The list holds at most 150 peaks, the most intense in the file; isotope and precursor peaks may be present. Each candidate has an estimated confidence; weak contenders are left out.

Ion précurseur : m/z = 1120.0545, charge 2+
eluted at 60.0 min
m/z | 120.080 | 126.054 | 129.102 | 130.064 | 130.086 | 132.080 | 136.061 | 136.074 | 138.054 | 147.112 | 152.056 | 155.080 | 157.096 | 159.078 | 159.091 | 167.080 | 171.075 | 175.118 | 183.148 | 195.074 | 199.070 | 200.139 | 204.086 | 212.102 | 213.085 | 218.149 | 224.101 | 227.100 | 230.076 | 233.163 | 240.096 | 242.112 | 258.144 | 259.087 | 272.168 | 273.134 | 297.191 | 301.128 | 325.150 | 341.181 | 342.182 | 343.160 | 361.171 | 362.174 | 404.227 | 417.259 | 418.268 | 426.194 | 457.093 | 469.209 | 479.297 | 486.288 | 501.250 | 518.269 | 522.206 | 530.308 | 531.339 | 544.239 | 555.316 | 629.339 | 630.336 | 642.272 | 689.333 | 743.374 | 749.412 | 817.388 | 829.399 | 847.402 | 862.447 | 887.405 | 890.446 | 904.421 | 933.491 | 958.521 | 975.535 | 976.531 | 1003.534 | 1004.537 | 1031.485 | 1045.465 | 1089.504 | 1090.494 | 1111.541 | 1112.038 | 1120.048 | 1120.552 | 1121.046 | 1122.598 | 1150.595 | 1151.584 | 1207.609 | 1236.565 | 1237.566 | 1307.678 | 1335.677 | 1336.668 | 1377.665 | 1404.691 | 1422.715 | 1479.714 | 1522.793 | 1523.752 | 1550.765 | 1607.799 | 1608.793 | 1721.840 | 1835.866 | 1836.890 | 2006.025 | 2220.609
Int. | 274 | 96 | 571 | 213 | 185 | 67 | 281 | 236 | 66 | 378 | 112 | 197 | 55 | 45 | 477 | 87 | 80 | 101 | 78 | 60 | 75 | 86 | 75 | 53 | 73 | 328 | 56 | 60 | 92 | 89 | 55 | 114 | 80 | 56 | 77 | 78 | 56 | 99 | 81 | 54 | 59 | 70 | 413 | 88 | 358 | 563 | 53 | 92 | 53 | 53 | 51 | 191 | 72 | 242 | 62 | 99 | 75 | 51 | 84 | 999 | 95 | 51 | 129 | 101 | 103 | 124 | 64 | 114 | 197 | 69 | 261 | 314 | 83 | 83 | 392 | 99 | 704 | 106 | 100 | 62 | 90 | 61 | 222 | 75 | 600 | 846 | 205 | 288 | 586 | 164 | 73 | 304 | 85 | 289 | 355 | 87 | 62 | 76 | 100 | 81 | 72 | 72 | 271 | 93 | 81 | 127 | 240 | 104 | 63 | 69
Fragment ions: 147.112 [y1+ +K], 218.149 [y2+ +A], 404.227 [y3+ +W], 518.269 [y4+ +N], 689.333 [y6+ +GN], 817.388 [y8+ +GA], 904.421 [y9+ +S], 1089.504 [y11+ +GQ], 1236.565 [y12+ +F], 417.259 [b3+ +LFR], 629.339 [b5+ +PD], 743.374 [b6+ +N], 890.446 [b7+ +F], 1003.534 [b8+ +I], 1150.595 [b9+ +F], 1207.609 [b10+ +G], 1335.677 [b11+ +Q], 1422.715 [b12+ +S], 1479.714 [b13+ +G], 1550.765 [b14+ +A], 1607.799 [b15+ +G], 1721.840 [b16+ +N], 1835.866 [b17+ +N], 129.102 [y1-H2O+], 130.086 [y1-NH3+], 200.139 [y2-H2O+], 501.250 [y4-NH3+], 887.405 [y9-NH3+], 1404.691 [b12-H2O+], 233.163 [a2+], 862.447 [a7+], 975.535 [a8+], 1122.598 [a9+], 1307.678 [a11+], 1111.541 [p-NH3++], 1120.048 [p++], 213.085 [int. PD], 230.076 [int. DN], 273.134 [int. NW-CO], 301.128 [int. NW], 120.080 [Imm-F], 159.091 [Imm-W], 976.531 [a8+ isotope], 1004.537 [b8+ isotope], 1112.038 [p-NH3++ isotope], 1120.552 [p++ isotope], 1121.046 [p++ 2nd isotope], 1237.566 [y12+ isotope], 1608.793 [b15+ isotope]
Proposed peptide: LFRPDNFIFGQSGAGNNWAK [0.99]
Modified residues: none
Formula: C103H147N29O28
Calculated monoisotopic mass: 2238.0970 Da
Precursor mass error: -1.2 ppm
Bonds covered: 16 of 19
Source protein: Tubulin beta-3 chain (Tubb3, Q9ERD7)
Organism: Mus musculus
Observed mass: 2238.094 Da
Order taken from the database: L1-R3, P4-D5

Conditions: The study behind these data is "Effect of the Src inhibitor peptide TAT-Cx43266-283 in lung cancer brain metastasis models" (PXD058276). The sample under study is from Mus musculus. Sample details: extract: phosphopeptides (titanium dioxide enrichment). Peptides were produced with trypsin as the protease. Which instrument? Q Exactive.